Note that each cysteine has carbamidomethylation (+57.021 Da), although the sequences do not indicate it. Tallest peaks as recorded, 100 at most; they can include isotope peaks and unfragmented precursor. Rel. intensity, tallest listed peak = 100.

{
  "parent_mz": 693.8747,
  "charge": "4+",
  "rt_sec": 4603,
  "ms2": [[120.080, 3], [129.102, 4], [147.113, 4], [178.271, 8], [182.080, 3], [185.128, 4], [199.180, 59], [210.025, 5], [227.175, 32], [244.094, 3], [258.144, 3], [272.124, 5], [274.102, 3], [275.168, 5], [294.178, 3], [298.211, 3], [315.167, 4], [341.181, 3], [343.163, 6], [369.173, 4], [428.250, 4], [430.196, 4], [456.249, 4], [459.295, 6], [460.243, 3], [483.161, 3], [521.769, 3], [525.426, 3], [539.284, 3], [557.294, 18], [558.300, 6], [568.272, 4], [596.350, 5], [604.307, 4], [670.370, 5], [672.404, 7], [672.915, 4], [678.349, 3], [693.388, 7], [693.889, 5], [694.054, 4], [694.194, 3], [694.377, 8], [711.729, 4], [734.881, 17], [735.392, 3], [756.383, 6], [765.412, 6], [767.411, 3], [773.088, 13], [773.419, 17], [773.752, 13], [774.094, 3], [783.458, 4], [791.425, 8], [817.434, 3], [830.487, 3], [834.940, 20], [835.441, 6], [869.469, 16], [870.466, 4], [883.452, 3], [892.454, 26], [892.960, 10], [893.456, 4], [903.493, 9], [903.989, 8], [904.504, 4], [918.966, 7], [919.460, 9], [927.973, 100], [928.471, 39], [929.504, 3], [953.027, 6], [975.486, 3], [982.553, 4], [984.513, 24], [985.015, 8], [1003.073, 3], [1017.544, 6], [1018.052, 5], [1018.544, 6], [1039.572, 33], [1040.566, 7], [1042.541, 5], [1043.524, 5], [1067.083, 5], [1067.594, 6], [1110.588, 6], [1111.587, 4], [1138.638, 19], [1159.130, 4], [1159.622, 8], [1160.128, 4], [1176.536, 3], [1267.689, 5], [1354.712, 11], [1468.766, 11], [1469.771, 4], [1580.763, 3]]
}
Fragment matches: y21^3+ 13C 773.419; y21^3+ 13C2 773.752; y21^3+ 773.088; y16^2+ 903.493; y16^2+ 13C 903.989; y12^2+ 672.404; y17^2+ 953.027; y19^2+ 13C 1067.594; y18^2+ 1017.544; y20^2+ 1110.588; b4 343.163; y19^2+ 1067.083; b3 272.124; y18^2+ 13C 1018.052; b5 456.249; y21^2+ 1159.130; y1 147.113; a4 315.167; a5 428.250; a2 129.102; y19^3+ 711.729; y21^3+ 13C3 774.094; immonium F 120.080; y2 294.178; y7-17 817.434
Likeliest peptide: VGDAIPSVEVFEGEPGKKVNLAELFK 90%
Molecular formula: C127H202N30O39; Calculated mass: 2771.4745 Da; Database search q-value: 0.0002; Protein match: Peroxiredoxin-5, mitochondrial (Prdx5, P99029); Measured neutral mass: 2771.470 Da

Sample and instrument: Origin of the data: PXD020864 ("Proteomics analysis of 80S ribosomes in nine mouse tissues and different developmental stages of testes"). Species sampled: Mus musculus. The sample: material: kidney; time: adult; extract: 80S ribosome (monosome) proteins. Protease for the digest: trypsin. Note that the data were acquired on Orbitrap Fusion Lumos with HCD fragmentation.